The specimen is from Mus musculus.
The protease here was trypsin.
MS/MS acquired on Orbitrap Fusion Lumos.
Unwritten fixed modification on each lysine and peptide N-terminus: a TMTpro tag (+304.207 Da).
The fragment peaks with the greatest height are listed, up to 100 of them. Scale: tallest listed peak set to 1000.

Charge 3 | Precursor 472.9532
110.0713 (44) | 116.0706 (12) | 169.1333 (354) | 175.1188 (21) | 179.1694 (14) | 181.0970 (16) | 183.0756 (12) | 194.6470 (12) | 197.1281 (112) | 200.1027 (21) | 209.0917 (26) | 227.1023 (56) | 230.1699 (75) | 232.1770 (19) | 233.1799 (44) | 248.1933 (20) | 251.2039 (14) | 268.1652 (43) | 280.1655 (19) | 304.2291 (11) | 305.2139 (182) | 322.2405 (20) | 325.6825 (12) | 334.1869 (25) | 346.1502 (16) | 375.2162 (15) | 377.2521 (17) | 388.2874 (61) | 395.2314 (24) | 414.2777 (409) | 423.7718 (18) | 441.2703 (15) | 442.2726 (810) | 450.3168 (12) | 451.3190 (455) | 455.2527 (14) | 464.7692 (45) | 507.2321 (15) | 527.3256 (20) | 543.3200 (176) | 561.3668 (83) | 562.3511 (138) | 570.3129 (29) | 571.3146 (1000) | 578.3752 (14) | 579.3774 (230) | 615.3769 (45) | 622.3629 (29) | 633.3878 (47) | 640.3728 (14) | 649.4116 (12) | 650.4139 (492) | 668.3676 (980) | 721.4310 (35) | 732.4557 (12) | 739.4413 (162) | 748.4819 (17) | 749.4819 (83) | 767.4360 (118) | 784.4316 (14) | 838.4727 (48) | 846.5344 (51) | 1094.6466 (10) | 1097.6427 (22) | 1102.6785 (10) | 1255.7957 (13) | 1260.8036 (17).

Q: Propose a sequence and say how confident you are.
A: HEPVAQK 99%

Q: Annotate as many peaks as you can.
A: Imm-H at 110.0713, internal-PV-CO at 169.1333, internal-PV at 197.1281, internal-AQ at 200.1027, internal-EP-H2O at 209.0917, internal-EP at 227.1023, internal-PVA at 268.1652, whole tag at 305.2139, b3-H2O 2+ at 325.6825, b4-H2O 2+ at 375.2162, a1 at 414.2777, y5 2+ at 423.7718, b1 at 442.2726, y1 at 451.3190, a2 at 543.3200, y2-H2O at 561.3668, y2-NH3 at 562.3511, b2 at 571.3146, y2 at 579.3774, y3-NH3 at 633.3878, a3 at 640.3728, y3 at 650.4139, b3 at 668.3676, y4-NH3 at 732.4557, a4 at 739.4413, y4 at 749.4819, b4 at 767.4360, b5 at 838.4727, y5 at 846.5344

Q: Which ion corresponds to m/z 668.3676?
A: m/z 668.3676 is b3: the first 3 residues (HEP), charge 1+.

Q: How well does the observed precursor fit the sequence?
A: Compared with the calculated m/z (472.9533), the error amounts to -0.3 ppm.

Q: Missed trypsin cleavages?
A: Zero.